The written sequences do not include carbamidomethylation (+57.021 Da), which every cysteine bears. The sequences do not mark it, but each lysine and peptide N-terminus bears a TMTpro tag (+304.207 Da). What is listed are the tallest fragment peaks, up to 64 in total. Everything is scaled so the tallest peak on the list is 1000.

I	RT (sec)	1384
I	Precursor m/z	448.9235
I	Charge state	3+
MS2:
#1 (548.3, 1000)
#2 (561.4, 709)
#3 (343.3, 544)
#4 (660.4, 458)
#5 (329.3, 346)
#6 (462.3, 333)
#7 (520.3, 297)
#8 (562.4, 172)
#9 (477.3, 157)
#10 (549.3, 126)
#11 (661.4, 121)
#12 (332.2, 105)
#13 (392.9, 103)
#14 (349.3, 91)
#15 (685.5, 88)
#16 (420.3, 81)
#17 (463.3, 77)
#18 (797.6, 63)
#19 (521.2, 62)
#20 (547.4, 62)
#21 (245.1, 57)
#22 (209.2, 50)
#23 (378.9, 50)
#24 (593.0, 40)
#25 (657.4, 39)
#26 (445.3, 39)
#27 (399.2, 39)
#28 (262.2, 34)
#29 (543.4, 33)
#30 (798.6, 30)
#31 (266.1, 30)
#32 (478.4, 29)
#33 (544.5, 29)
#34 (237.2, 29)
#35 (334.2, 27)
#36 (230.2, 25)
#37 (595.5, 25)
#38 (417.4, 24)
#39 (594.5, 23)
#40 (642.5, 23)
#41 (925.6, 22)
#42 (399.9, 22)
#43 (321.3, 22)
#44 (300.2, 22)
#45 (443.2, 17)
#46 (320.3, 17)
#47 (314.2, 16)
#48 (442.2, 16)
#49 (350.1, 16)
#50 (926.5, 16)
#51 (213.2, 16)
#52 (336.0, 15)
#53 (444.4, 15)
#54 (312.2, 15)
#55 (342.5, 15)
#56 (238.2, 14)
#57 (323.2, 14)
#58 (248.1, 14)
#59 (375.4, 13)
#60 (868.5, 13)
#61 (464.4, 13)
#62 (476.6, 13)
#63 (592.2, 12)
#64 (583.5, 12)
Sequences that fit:
1) DGAHVVISSR (prob. 0.99)
Modified residues: only the fixed ones
Mass error: +0.3 ppm
Intensity explained: 79%
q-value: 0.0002
Protein: Dehydrogenase/reductase SDR family member 2, mitochondrial (DHRS2, Q13268)
Location: 59-68
Organism: Homo sapiens
Neutral mass: 1343.749 Da
Stretches of unproven order: S9-R10
Fragment assignments:
m/z 262.2: y2
m/z 332.2: y3-NH3
m/z 343.3: b4(2+)
m/z 349.3: y3
m/z 350.1: y3+i
m/z 392.9: b5(2+)
m/z 399.2: y7(2+)
m/z 420.3: b1
m/z 445.3: y4-NH3
m/z 462.3: y4
m/z 477.3: b2
m/z 478.4: b2+i
m/z 520.3: a3
m/z 543.4: y5-H2O
m/z 548.3: b3
m/z 549.3: b3+i
m/z 561.4: y5
m/z 562.4: y5+i
m/z 642.5: y6-H2O
m/z 657.4: a4
m/z 660.4: y6
m/z 661.4: y6+i
m/z 685.5: b4
m/z 797.6: y7
m/z 798.6: y7+i
m/z 868.5: y8
m/z 925.6: y9
m/z 926.5: y9+i

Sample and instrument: In terms of species, the sample is from Homo sapiens. Proteins were digested with trypsin. Instrument: Orbitrap Eclipse (fragmentation by HCD). Fragment m/z values are accurate only to about 0.5.